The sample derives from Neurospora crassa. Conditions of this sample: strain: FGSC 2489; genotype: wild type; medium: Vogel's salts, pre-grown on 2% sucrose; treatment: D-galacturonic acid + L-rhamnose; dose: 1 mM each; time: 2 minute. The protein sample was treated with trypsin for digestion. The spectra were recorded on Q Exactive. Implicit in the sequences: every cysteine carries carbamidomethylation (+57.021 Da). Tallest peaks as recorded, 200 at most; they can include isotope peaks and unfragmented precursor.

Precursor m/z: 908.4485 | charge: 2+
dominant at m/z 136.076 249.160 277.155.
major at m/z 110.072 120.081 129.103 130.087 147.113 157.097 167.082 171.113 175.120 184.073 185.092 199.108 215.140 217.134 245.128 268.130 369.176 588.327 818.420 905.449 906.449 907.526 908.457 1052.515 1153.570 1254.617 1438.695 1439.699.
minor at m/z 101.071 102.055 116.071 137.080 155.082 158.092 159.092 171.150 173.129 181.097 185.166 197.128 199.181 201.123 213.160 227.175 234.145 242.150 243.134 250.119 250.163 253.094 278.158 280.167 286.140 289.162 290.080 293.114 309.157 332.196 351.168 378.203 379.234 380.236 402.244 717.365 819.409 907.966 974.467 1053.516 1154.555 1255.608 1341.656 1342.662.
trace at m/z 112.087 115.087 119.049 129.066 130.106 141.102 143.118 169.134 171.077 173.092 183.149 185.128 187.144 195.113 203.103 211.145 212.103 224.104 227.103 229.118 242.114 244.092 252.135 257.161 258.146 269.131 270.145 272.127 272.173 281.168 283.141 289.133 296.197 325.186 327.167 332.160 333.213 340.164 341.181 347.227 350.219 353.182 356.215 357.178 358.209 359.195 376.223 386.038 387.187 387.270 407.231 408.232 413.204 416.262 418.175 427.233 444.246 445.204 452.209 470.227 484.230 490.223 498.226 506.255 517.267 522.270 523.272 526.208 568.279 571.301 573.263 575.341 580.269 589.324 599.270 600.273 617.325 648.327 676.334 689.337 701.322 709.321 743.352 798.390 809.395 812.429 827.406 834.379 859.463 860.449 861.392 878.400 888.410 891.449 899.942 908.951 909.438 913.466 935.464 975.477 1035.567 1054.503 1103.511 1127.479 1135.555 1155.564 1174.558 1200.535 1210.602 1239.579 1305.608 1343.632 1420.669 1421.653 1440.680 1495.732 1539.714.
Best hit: YLTPSTTFSTEWLNR
Match probability: 0.99
Other contenders: n/a
PTMs: none
Precursor mass error: -0.8 ppm
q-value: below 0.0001
Protein match: DEAD/DEAH box RNA helicase (NCU01857, Q7SHE9)
Protein's organism: Neurospora crassa
Neutral mass: 1814.882 Da
Annotation: 175.120 -> y1; 289.162 -> y2; 402.244 -> y3; 588.327 -> y4; 717.365 -> y5; 818.420 -> y6; 905.449 -> y7; 1052.515 -> y8; 1153.570 -> y9; 1254.617 -> y10; 1341.656 -> y11; 1438.695 -> y12; 277.155 -> b2; 378.203 -> b3; 158.092 -> y1-NH3; 571.301 -> y4-NH3; 888.410 -> y7-NH3; 1135.555 -> y9-H2O; 568.279 -> y9-H2O^2; 1420.669 -> y12-H2O; 1421.653 -> y12-NH3; 249.160 -> a2; 899.942 -> parent-NH3^2; 908.457 -> parent^2; 157.097 -> int PS-CO; 167.082 -> int PS-H2O; 171.113 -> int TP-CO; 181.097 -> int TP-H2O; 185.092 -> int PS; 187.144 -> int LT-CO; 197.128 -> int LT-H2O; 199.108 -> int TP; 203.103 -> int TT; 215.140 -> int LT; 268.130 -> int TPS-H2O; 286.140 -> int TPS; 387.187 -> int TPST; 102.055 -> imm. E; 112.087 -> imm. R-NH3; 120.081 -> imm. F; 136.076 -> imm. Y; 159.092 -> imm. W; 137.080 -> imm. Y 13C; 250.163 -> a2 13C; 269.131 -> int TPS-H2O 13C; 278.158 -> b2 13C; 906.449 -> y7 13C; 908.951 -> parent^2 13C; 1053.516 -> y8 13C; 1342.662 -> y11 13C; 1439.699 -> y12 13C